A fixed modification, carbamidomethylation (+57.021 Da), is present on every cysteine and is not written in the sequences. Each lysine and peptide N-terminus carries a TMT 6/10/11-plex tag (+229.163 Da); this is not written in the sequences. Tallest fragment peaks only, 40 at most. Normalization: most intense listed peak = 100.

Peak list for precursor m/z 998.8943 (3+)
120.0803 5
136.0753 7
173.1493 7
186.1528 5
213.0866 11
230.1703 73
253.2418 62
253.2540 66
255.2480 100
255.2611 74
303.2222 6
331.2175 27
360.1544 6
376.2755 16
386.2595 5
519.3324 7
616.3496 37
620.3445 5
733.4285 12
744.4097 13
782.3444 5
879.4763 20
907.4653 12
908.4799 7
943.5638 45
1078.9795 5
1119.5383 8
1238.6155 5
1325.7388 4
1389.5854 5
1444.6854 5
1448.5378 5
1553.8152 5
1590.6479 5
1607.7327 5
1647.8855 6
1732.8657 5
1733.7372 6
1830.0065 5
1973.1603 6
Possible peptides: {"TIGN[Deamidated]AGYPDFISDIKPILEDK": "probable"}
PTMs: deamidation on N4
Formula: C129[13C]12H223N26[15N]3O41
Monoisotopic mass: 2993.6570 Da
Intensity explained: 40%
Backbone bonds with an ion: 8 of 20
Precursor neutral mass: 2993.661 Da
Fragment assignments: [(376.2755, "y1"), (620.3445, "y3"), (733.4285, "y4"), (943.5638, "y6"), (331.2175, "b1"), (616.3496, "b4"), (744.4097, "b6"), (907.4653, "b7"), (303.2222, "a1"), (879.4763, "a7"), (360.1544, "internal PDF"), (120.0803, "immonium F"), (136.0753, "immonium Y"), (230.1703, "tag ion")]

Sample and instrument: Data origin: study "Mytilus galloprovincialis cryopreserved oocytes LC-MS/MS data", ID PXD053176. The sample is from Mytilus galloprovincialis. Sample conditions: material: oocytes; multiplexed conditions: seawater control, DMSO 1.5 M, ethylene glycol 1.5 M, each cryoprotectant with flash freezing or monitored slow freezing; fraction: 4. The digest was prepared with trypsin. Data acquired on LTQ Orbitrap Elite.